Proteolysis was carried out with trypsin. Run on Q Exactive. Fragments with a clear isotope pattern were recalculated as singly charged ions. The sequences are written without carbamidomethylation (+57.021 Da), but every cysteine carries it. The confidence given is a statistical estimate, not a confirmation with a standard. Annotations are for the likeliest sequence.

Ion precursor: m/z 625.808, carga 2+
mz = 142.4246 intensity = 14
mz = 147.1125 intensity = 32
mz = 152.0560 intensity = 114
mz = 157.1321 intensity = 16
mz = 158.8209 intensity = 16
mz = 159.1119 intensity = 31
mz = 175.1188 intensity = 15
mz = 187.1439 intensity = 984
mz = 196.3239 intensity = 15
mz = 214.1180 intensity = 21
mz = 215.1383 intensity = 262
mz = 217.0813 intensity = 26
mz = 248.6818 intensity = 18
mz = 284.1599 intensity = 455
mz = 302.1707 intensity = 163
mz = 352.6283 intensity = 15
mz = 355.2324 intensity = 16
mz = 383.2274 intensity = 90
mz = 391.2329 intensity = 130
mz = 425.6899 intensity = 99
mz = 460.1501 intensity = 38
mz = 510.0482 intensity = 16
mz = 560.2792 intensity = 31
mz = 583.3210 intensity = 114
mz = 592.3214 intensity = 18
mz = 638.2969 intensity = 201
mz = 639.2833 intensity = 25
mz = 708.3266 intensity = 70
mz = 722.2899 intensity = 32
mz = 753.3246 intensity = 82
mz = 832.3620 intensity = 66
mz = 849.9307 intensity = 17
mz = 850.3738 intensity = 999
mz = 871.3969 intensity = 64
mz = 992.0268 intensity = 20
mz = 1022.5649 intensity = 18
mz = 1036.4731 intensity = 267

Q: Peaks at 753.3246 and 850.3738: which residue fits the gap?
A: The match is proline (P): gap 97.0492, residue mass 97.0528.

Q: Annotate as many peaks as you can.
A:
850.3738 → y7
187.1439 → a2
284.1599 → b3-H2O
1036.4731 → y9
215.1383 → b2
638.2969 → y5
302.1707 → b3
391.2329 → y3
425.6899 → y7²⁺
383.2274 → b4-H2O
753.3246 → y6
832.3620 → y7-H2O
460.1501 → internal PN[Deamidated]SC
147.1125 → y1

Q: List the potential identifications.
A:
#1 TISVPN[Deamidated]SCPFK: 99%

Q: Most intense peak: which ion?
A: m/z 850.3738 is identified as y7, representing the last 7 residues (PNSCPFK), charge 1+.

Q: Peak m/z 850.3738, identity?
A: The m/z 850.3738 peak is y7, meaning the last 7 residues (PNSCPFK), charge 1+.

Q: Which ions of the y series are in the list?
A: y1, y3, y5, y6, y7 and y9.

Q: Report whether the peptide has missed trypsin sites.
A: No, none.